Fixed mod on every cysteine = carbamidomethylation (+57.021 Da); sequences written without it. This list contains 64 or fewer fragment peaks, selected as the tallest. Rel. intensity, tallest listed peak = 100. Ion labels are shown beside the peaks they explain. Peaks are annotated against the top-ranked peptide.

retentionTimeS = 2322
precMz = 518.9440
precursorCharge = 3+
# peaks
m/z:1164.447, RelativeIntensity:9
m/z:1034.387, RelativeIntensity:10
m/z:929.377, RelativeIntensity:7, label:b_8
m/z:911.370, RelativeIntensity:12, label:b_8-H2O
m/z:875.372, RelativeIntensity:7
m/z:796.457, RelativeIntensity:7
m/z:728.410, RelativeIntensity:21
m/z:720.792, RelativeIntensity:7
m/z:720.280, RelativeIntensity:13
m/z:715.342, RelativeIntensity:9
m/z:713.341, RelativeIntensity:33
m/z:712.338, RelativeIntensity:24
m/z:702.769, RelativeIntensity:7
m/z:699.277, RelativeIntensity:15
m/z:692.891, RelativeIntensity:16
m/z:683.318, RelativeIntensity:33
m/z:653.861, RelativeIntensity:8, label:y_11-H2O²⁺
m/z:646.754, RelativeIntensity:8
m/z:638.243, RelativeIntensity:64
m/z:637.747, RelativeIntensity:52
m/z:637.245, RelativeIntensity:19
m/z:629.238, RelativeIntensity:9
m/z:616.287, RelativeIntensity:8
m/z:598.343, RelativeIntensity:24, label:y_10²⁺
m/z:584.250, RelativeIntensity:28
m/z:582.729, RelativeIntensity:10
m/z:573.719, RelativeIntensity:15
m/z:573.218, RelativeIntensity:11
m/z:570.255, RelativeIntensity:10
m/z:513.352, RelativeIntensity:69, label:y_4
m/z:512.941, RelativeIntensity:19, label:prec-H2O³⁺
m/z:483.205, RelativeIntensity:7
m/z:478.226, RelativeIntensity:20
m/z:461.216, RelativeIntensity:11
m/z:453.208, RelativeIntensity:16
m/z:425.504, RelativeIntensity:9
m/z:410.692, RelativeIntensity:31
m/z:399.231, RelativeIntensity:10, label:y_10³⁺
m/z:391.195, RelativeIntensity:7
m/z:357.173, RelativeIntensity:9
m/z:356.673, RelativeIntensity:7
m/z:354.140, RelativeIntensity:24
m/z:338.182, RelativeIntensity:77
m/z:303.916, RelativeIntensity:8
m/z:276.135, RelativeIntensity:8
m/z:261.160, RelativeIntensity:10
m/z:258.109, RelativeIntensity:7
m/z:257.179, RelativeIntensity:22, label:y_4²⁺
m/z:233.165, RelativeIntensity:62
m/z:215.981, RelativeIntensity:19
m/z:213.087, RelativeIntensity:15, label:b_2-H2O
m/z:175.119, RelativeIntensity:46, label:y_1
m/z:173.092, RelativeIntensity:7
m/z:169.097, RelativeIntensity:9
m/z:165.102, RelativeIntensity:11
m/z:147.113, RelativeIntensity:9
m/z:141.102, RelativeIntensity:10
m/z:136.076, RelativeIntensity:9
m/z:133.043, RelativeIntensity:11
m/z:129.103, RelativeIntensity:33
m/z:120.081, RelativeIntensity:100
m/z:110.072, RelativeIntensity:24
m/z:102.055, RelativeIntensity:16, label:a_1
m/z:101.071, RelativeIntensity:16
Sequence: ETEPKDDNLPIKR
Confidence: fairly high, 90%
Monoisotopic mass: 1553.8049 Da; Intensity explained: 20%; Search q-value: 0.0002; Measured neutral mass: 1553.810 Da
Probably co-isolated: DTHVMDYR/2 at m/z 518.73, with y_2 338.182, b_3 354.140, b_4 453.208, b_5 584.250, y_5 683.318, b_6 699.277

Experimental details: The biological material was derived from Mus musculus. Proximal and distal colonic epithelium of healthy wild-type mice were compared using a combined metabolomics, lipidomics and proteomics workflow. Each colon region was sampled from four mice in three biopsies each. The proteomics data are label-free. Sample conditions: genotype: wild type; health: healthy. Digested with trypsin. Instrument: Q Exactive HF-X (fragmentation by HCD).